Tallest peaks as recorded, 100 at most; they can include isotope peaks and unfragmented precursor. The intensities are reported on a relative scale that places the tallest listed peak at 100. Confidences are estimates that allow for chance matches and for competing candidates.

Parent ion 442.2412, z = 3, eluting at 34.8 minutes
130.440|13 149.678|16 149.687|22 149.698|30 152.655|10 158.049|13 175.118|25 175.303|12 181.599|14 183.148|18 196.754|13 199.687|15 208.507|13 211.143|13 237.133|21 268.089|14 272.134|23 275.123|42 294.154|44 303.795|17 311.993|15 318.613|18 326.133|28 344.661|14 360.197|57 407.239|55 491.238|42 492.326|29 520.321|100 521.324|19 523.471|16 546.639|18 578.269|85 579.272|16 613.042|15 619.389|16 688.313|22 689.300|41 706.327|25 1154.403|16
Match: VHGLLVQSMANR
Confidence in the match: high
Mods: none
Precursor error: -4.8 ppm
Intensity explained: 61%
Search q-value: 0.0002
Measured neutral mass: 1323.702 Da
Interpreted peaks: y1 at 175.118; y3 at 360.197; y4 at 491.238; y5 at 578.269; y6 at 706.327; b2 at 237.133; b3 at 294.154; b4 at 407.239; b5 at 520.321; b6 at 619.389; y2-NH3 at 272.134; y6-H2O at 688.313; y6-NH3 at 689.300; y6-H2O^2 at 344.661; a5 at 492.326; b5 iso1 at 521.324; y5 iso1 at 579.272

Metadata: Proteins were digested with trypsin. The measurements used Orbitrap Fusion Lumos as the mass spectrometer and HCD for fragmentation.